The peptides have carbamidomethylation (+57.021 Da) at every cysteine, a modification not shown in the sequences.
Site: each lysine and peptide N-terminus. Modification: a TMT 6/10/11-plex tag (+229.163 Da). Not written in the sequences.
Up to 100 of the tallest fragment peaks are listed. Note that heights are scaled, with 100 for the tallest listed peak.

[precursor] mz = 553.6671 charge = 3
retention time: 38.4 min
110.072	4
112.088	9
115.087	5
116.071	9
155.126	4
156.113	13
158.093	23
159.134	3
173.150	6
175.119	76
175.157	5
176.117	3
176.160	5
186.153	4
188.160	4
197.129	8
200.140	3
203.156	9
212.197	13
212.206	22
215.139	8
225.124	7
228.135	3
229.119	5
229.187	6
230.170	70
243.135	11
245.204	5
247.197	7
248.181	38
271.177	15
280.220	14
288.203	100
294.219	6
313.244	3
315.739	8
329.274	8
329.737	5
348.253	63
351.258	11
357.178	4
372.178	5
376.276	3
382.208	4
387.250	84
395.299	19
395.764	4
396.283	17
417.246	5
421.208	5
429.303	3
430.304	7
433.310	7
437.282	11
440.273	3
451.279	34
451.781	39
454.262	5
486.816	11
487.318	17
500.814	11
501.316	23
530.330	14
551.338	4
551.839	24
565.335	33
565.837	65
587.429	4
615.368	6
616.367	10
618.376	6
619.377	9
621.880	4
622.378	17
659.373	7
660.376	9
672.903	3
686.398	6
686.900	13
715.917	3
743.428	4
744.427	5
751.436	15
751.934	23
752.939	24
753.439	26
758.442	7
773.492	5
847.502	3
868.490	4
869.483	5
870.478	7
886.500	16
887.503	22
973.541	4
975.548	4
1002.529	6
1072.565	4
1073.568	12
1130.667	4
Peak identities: y1+ +R 175.12, y2+ +I 288.20, y3+ +E 417.25, y4+ +L 530.33, y5+ +E 659.37, y6+ +V 758.44, y7+ +Q 886.50, y9+ +AD 1072.57, b1+ +K 587.43, b1++ 294.22, b2++ +A 329.74, b3+ +D 773.49, b3++ 387.25, b4++ +Q 451.28, b5++ +V 500.81, b6++ +E 565.34, b7++ +L 621.88, b8++ +E 686.40, y1-NH3+ 158.09, y2-NH3+ 271.18, y7-H2O+ 868.49, QVE internal 357.18, ELE internal 372.18, imm(R-NH3) 112.09, cleaved tag 230.17, b4++ iso1 451.78
Best hit: KADQVELEIR, 0.99
PTMs: only the fixed ones
Chemical formula: C67[13C]8H129N17[15N]2O22
Error: +1.6 ppm
Share of listed intensity explained: 43%
Cleavages seen: 9 of 9
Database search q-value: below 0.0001
Protein match: Small ribosomal subunit protein uS3 (rpsC, Q31L13)
Protein positions: 60-69
Species: Synechococcus elongatus
Precursor neutral mass: 1657.979 Da
Residues whose order the peaks leave open: none

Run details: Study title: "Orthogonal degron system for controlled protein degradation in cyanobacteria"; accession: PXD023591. Species of origin: Synechococcus elongatus PCC 7942 = FACHB-805. Recorded for this sample: strain: PCC 7942; method: TMT labelling, nanoLC-MS/MS Q Exactive HF-X, HCD DDA; mixed conditions: uninduced, 2 h induced, 4 h induced degron system (3 replicates each). The digestion used trypsin.